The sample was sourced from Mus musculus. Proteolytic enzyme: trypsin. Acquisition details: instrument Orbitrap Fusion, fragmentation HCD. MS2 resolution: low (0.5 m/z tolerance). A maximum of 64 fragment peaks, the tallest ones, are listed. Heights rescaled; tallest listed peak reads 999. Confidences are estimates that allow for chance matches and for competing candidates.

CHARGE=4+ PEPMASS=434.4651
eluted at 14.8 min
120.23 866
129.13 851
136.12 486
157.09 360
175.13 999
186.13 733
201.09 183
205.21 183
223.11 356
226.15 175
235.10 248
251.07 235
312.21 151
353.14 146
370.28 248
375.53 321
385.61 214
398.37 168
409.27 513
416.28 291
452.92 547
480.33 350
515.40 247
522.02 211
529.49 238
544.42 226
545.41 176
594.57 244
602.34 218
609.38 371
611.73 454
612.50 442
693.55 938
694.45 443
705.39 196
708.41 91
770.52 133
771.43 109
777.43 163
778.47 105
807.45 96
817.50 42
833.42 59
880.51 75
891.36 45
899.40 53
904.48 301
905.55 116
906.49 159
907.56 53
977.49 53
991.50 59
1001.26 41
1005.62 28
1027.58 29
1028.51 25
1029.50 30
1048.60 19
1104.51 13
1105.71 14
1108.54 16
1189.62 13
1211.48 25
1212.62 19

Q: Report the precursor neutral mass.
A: 1733.831 Da; that is (m/z − 1.00728) times 4.

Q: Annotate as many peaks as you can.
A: y1 = 175.13, y2 = 312.21, y3 = 409.27, y3^2+ = 205.21, y4 = 480.33, y5 = 609.38, y6 = 708.41, y10^2+ = 611.73, y11^2+ = 693.55, b2 = 251.07, b6 = 770.52, b6^2+ = 385.61, b8 = 1027.58, y1-H2O = 157.09, b7-H2O = 880.51, b9-H2O = 1108.54, a2 = 223.11, F immonium = 120.23, Y immonium = 136.12

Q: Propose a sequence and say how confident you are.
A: FCVYTRQEVEAPHR 99%

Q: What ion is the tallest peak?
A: What appears at m/z 175.13 is y1, namely the last residue (R), charge 1+.

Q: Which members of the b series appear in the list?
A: b2, b6 and b8.